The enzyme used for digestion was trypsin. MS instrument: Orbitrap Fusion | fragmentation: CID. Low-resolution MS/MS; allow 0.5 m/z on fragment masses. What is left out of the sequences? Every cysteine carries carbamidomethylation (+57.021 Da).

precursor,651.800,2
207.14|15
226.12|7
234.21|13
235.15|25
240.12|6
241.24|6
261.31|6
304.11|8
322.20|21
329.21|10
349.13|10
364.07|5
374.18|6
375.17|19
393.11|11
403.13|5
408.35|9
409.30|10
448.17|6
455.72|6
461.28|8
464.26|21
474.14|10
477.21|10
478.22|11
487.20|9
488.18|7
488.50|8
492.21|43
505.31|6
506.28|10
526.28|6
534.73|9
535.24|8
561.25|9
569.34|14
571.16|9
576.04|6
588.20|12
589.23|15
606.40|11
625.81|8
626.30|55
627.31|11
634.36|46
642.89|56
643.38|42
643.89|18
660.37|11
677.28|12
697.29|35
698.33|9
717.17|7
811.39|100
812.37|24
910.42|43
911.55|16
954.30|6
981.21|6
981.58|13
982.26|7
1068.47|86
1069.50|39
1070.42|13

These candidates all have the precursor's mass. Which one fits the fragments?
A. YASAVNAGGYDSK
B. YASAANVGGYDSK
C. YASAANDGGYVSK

A, sequence YASAVNAGGYDSK.

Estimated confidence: 99%
What each peak is: y8 811.39 | y11 1068.47 | precursor-H2O^2 642.89 | y6 626.30 | b5 492.21 | y9 910.42 | y7 697.29 | b2 235.15 | y8+i 812.37 | a5 464.26 | b3 322.20 | b4-H2O 375.17 | y9+i 911.55 | a2 207.14 | b6-NH3 589.23 | y5 569.34 | y10 981.58 | y2 234.21 | b7 677.28 | y6+i 627.31 | b7-NH3 660.37 | b4 393.11 | b6 606.40 | y3 349.13 | y11^2 534.73 | y7+i 698.33 | b3-H2O 304.11 | y9^2 455.72